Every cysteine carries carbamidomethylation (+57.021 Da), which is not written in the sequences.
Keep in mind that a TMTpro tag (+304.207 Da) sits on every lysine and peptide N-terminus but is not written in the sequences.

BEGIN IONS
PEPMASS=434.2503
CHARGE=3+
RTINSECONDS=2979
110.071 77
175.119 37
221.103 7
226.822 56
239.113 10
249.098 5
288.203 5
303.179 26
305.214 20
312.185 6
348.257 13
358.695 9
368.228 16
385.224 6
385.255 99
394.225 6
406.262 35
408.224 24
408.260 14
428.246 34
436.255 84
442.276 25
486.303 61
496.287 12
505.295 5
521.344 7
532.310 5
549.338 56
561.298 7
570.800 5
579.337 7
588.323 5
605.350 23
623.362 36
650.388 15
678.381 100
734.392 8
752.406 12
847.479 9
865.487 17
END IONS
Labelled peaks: 110.071 (imm. H), 175.119 (y1), 221.103 (int. HT-H2O), 239.113 (int. HT), 288.203 (y2), 303.179 (y5-H2O^2), 305.214 (whole tag), 312.185 (y5^2), 368.228 (y3-NH3), 385.255 (y3), 408.224 (b4^2), 408.260 (a1), 428.246 (prec-H2O^3), 436.255 (b1), 486.303 (y4), 521.344 (a2), 549.338 (b2), 605.350 (y5-H2O), 623.362 (y5), 650.388 (a3), 678.381 (b3), 734.392 (y6-H2O), 752.406 (y6), 847.479 (y7-H2O), 865.487 (y7)
Matches: {"MLQ(+0.98)HTPIR": "confident, 99%"}
Calculated monoisotopic mass: 1299.7294 Da; Mass error: -0.2 ppm; Share of listed intensity explained: 80%; Bond coverage: 7 of 7; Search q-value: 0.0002; Measured neutral mass: 1299.729 Da; Order not fixed by the main ion series: none

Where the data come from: Peptides were produced with trypsin as the protease. Note that the instrument was Orbitrap Fusion Lumos.